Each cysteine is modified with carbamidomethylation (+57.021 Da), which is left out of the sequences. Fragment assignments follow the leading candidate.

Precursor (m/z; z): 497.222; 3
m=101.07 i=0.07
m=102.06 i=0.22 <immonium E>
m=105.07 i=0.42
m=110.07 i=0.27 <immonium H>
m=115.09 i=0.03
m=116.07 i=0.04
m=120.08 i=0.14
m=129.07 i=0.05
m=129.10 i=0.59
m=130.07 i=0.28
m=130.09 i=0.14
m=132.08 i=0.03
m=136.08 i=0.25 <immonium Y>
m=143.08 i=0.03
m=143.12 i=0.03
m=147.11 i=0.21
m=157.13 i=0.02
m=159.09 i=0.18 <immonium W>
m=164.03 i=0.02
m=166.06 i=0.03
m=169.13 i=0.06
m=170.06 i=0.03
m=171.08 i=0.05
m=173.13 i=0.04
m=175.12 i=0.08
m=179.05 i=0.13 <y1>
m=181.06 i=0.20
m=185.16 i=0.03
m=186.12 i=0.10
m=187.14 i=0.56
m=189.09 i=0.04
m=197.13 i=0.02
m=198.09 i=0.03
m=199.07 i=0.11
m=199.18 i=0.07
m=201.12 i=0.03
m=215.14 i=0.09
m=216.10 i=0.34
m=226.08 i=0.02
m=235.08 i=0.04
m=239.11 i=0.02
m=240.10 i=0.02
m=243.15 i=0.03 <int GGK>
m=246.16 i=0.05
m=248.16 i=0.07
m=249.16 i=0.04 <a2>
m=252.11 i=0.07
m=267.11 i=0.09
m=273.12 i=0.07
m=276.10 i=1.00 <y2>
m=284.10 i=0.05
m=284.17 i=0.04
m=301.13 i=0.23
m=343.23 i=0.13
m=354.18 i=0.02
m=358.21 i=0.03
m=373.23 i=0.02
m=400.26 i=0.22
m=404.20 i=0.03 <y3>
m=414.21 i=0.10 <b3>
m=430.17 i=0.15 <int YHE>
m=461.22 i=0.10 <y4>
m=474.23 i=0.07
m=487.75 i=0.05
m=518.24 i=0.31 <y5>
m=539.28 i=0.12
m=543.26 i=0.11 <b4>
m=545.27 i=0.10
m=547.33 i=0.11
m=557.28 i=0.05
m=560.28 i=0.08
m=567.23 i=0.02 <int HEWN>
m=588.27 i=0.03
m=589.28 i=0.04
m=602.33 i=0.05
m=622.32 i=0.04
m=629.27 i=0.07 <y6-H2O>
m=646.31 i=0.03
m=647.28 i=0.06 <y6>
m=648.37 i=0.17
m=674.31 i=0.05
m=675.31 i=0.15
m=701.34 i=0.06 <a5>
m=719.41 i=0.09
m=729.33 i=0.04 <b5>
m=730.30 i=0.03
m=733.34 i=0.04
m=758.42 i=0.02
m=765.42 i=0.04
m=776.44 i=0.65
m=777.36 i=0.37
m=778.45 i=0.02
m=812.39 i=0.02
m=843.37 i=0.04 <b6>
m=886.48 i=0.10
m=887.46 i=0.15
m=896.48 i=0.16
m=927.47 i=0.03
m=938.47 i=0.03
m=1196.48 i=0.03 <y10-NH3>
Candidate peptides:
1. IYHEWNEGGKPC 99%
Chemical formula: C66H92N18O20S
Calculated mass: 1488.6456 Da
Intensity explained: 29%
Cleavages seen: 9 of 11
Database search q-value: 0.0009
Protein match: Acetyl-CoA carboxylase, putative (Tb08.10K10.720, Q57YR7)
Residues: 1323-1334
Protein's organism: Trypanosoma brucei
Measured neutral mass: 1488.644 Da

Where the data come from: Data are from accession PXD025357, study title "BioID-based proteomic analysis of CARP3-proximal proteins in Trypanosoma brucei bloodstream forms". Organism(s): Trypanosoma brucei. Conditions of this sample: material: cells; time: bloodstream form. For digestion, trypsin was used. The peptides were measured on Q Exactive. The peak lists were processed by MaxQuant, which moves fragments of known charge to their 1+ m/z.